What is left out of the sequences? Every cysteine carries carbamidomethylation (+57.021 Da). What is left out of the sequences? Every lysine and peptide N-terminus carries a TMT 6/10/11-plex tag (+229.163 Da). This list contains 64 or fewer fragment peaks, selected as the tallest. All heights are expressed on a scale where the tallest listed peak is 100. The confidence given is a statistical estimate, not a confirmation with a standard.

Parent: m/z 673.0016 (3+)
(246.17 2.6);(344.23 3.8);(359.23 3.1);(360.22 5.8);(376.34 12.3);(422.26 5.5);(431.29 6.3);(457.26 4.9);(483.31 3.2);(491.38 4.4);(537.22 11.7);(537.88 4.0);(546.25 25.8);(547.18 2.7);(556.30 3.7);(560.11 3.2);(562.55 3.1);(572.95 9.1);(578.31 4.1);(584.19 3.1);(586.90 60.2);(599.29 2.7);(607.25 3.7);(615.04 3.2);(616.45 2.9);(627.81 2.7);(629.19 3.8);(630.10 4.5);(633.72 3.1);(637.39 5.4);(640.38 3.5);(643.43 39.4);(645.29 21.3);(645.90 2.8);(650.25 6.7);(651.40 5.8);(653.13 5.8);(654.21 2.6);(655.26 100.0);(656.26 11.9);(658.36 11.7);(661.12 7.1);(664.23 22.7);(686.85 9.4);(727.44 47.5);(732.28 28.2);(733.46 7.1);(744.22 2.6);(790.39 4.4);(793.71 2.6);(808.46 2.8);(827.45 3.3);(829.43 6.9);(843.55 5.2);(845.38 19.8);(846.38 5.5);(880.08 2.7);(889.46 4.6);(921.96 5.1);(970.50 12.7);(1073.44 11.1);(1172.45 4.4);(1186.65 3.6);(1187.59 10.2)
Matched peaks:
mz,ion
246.17,y2 +AR
360.22,y3 +N
431.29,y4 +A
546.25,y5 +D
645.29,y6 +V
732.28,y7 +S
845.38,y8 +L
637.39,y12++
359.23,b1 +E
1073.44,b7
537.22,b7++
1172.45,b8 +V
586.90,b8++
643.43,b9++ +L
686.85,b10++ +S
829.43,b13++ +VDA
921.96,b15++ +NA
827.45,y8-H2O
727.44,b11-H2O++
556.30,a3
547.18,y5 isotope
733.46,y7 isotope
846.38,y8 isotope
Top hit: EPQCVDDVLSVDANAR
Probability: 99%
Modifications: only the fixed ones
Calculated mass: 2015.9785 Da
Precursor error: +2.2 ppm
Matched intensity: 51%
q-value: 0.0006
Precursor neutral mass: 2015.983 Da

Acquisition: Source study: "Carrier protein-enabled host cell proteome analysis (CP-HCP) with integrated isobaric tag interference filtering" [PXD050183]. The sample was sourced from Escherichia coli. Recorded for this sample: strain: DH5-alpha; material: cell lysate digest; medium: LB broth. Digested with trypsin. Mass spectrometer: Orbitrap Fusion. Fragmentation method: CID. The fragment scans are low resolution (about ±0.5 m/z).